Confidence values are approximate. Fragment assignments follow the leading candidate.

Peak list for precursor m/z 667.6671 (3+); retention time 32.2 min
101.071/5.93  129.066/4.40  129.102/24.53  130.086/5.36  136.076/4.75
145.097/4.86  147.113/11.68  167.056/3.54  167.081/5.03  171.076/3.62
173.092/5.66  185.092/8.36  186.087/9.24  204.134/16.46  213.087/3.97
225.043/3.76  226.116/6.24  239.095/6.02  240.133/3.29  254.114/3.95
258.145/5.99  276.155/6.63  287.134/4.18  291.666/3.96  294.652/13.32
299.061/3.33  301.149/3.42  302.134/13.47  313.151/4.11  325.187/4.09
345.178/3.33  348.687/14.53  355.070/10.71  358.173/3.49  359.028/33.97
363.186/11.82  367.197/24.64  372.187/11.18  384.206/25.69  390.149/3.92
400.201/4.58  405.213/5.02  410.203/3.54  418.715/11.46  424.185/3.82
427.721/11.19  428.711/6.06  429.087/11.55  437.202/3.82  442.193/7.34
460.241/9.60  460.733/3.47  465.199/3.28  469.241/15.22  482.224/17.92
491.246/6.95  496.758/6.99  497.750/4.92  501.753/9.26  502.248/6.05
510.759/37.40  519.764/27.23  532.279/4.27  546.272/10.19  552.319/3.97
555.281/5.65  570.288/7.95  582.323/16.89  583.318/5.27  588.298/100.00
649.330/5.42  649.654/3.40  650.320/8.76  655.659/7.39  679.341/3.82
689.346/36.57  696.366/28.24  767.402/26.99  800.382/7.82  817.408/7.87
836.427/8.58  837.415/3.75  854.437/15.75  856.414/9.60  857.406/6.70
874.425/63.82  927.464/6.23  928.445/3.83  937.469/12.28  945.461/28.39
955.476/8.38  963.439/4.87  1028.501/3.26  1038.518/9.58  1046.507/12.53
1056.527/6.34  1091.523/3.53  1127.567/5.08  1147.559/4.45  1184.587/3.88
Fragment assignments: 588.298 y6, 874.425 y9, 689.346 y7, 945.461 y10, 696.366 b7, 519.764 b11-H2O²⁺, 767.402 b8, 384.206 b8²⁺, 129.102 y1-H2O, 582.323 b6, 854.437 b9, 469.241 b5, 348.687 b7²⁺, 294.652 y6²⁺, 1046.507 y11, 937.469 b10-H2O, 363.186 y3, 147.113 y1, 418.715 b9-H2O²⁺, 427.721 b9²⁺, 372.187 b4, 856.414 y9-H2O, 1038.518 b11-H2O, 186.087 int(NA), 836.427 b9-H2O, 955.476 b10, 570.288 y6-H2O, 817.408 y8, 800.382 y8-NH3, 442.193 int(PGASE), 491.246 y5, 857.406 y9-NH3, 276.155 y2, 1056.527 b11, 226.116 b5-H2O²⁺, 428.711 y9-H2O²⁺, 258.145 y2-H2O, 101.071 imm(Q), 173.092 y3-H2O²⁺, 555.281 b12-H2O²⁺, 130.086 y1-NH3, 1127.567 b12, 400.201 y8-H2O²⁺, 1147.559 y12, 129.066 int(AG), 287.134 int(GQT), 313.151 int(PGAS), 325.187 int(PIN), 291.666 b6²⁺, 1184.587 b13, 679.341 b7-NH3, 837.415 b9-NH3, 358.173 int(TAGQ), 301.149 b3, 345.178 y7²⁺, 1028.501 y11-H2O
Interpretation: KGDAPINASTTAGQTPGASEK
Assignment confidence: secure
Other contenders: none in contention
Modifications: none
Error: -0.8 ppm
Matched intensity: 67%
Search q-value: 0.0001
Neutral mass: 1999.979 Da
Residues the ladder does not order: K1-D3, G17-A18

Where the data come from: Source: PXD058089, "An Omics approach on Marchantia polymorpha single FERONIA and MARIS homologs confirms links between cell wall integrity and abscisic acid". Sample species: Marchantia polymorpha. Experimental condition: run type: fraction series; material: thallus with rhizoids; pooled conditions: Tak-1, Tak-2, Mpfer-1, Mpmri-1; extract: strong cation exchange fractionation; fraction: SCX fraction 5. Proteins were proteolysed with trypsin. For these measurements the instrument was Q Exactive Plus and fragmentation was done by HCD.